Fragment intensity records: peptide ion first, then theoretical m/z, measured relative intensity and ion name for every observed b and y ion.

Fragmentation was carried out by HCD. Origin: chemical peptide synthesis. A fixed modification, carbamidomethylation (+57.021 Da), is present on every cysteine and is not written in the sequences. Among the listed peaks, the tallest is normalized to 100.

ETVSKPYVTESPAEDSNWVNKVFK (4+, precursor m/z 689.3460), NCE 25
[
    (147.113,11) y1
    (197.128,2) y3 2+
    (231.098,17) b2
    (294.181,7) y2
    (393.250,2) y3
    (417.198,2) b4
    (511.928,36) y13 3+
    (540.939,19) y14 3+
    (561.309,6) y9 2+
    (611.304,4) b11 2+
    (617.635,8) y16 3+
    (618.822,3) y10 2+
    (635.388,3) y5
    (683.344,39) y11 2+
    (695.348,3) b13 2+
    (718.862,13) y12 2+
    (734.456,2) y6
    (737.364,8) y19 3+
    (767.388,100) y13 2+
    (780.062,3) y20 3+
    (805.409,8) b7
    (809.073,11) y21 3+
    (810.904,67) y14 2+
    (842.095,19) y22 3+
    (875.426,29) y15 2+
    (904.477,14) b8
    (925.950,39) y16 2+
    (975.484,4) y17 2+
    (1005.525,2) b9
    (1105.542,8) y19 2+
    (1121.610,4) y9
]

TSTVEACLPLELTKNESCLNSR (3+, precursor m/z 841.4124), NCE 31
[
    (175.119,6) y1
    (189.087,12) b2
    (262.151,3) y2
    (290.135,8) b3
    (376.194,4) y3
    (389.203,5) b4
    (518.246,3) b5
    (589.283,4) b6
    (604.788,5) y10 2+
    (661.330,3) y11 2+
    (725.851,6) y12 2+
    (736.341,8) y6
    (830.920,100) y14 2+
    (865.383,8) y7
    (887.462,30) y15 2+
    (967.477,37) y16 2+
    (979.426,24) y8
    (1002.996,41) y17 2+
    (1067.517,67) y18 2+
    (1107.521,13) y9
    (1117.051,16) y19 2+
    (1167.575,11) y20 2+
    (1208.569,18) y10
    (1321.653,16) y11
    (1450.695,6) y12
    (1563.780,4) y13
    (1660.832,19) y14
]

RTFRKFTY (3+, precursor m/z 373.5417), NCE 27
[
    (182.081,100) y1
    (258.156,6) b2
    (281.166,9) b4 2+
    (283.129,17) y2
    (345.214,34) b5 2+
    (418.748,28) b6 2+
    (431.235,1) y6 2+
    (469.272,92) b7 2+
    (481.758,2) y7 2+
    (561.326,4) b4
    (962.509,2) y7
]

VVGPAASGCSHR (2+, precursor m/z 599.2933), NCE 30
[
    (175.119,3) y1
    (199.144,10) b2
    (256.166,3) b3
    (387.669,2) y7 2+
    (399.210,2) y3
    (423.188,2) y8 2+
    (424.255,1) b5
    (471.714,40) y9 2+
    (500.225,100) y10 2+
    (549.759,15) y11 2+
    (559.241,1) y4
    (616.262,12) y5
    (703.294,32) y6
    (774.331,21) y7
    (845.368,13) y8
    (942.421,9) y9
    (999.443,40) y10
]

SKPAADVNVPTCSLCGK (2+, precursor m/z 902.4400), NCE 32
[
    (147.113,2) y1
    (204.134,6) y2
    (216.134,7) b2
    (364.165,16) y3
    (477.249,4) y4
    (511.244,1) y9 2+
    (564.281,7) y5
    (568.265,10) y10 2+
    (570.288,5) b6
    (669.357,3) b7
    (724.312,5) y6
    (783.400,4) b8
    (794.877,19) y15 2+
    (825.359,4) y7
    (858.924,1) y16 2+
    (882.468,9) b9
    (922.412,100) y8
    (1021.481,13) y9
    (1135.523,19) y10
    (1234.592,9) y11
    (1349.619,8) y12
    (1420.656,9) y13
    (1491.693,3) y14
    (1588.746,10) y15
]

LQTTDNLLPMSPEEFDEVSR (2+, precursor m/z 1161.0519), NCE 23
[
    (175.119,2) y1
    (242.150,2) b2
    (262.151,4) y2
    (343.198,1) b3
    (361.219,1) y3
    (490.262,2) y4
    (559.272,3) b5
    (605.289,2) y5
    (673.315,2) b6
    (752.357,3) y6
    (786.399,14) b7
    (899.483,46) b8
    (1040.481,3) y18 2+
    (1107.495,14) y9
    (1127.577,4) b10
    (1194.527,9) y10
    (1214.609,5) b11
    (1325.568,1) y11
    (1422.621,100) y12
    (1535.705,11) y13
    (1648.789,1) y14
    (1762.832,1) y15
]